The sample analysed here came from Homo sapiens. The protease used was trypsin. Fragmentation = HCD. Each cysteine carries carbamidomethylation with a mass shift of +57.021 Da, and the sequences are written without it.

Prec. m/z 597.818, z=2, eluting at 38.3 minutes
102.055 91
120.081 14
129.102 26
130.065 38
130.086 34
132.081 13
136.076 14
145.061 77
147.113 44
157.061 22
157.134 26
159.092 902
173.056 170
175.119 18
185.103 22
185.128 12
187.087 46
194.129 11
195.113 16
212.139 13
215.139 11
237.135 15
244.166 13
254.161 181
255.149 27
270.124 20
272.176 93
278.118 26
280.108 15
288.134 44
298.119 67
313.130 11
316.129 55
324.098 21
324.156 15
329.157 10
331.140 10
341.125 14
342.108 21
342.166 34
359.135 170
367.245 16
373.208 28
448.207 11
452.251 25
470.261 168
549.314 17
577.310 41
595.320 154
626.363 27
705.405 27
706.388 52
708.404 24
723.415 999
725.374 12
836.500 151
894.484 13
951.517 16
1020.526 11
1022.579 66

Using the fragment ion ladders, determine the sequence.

From precursor m/z 597.818 and charge 2+, the neutral mass comes to 1193.621 Da.

y series, C-terminal residue first, counted from water plus a proton (19.018):
y1 147.113: +128.095 = K
y3 373.208: +226.095 = perhaps E + P (order unknown)
y4 470.261: +97.053 = P
y5 626.363: +156.102 = R
y6 723.415: +97.052 = P
y7 836.500: +113.085 = L/I
y8 1022.579: +186.079 = W
Final y -> MH+: 172.05 = perhaps D + G (order unknown)

The b-ion series, read from the N-terminus, with a start of 1.007 (one proton):
b(n) 173.056: +172.049 = perhaps D + G (order unknown)
b(n) 359.135: +186.079 = W
b(n) 725.374: +366.239 = unidentified residues

Result: [172.049 Da]WLPRP[226.095 Da]K, incomplete where a mass is shown. Read L as L or I.

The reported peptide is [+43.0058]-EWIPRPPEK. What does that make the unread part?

172.049: [+43.0058]-E, 172.048 by calculation
226.095: PE, 226.095 by calculation
The peptide's calculated mass is 1193.619 Da.

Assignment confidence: 0.99
Peak labels:
immonium E 102.055
y1-H2O 129.102
y1-NH3 130.086
a1 145.061
y1 147.113
immonium W 159.092
b1 173.056
internal PP 195.113
internal PR 254.161
internal PPE 324.156
a2 331.140
b2-H2O 341.125
b2 359.135
internal IPR 367.245
y3 373.208
y4-H2O 452.251
y4 470.261
internal PRPPE 577.310
y5 626.363
y6-H2O 705.405
y6-NH3 706.388
y6 723.415
b5 725.374
y7 836.500
y8 1022.579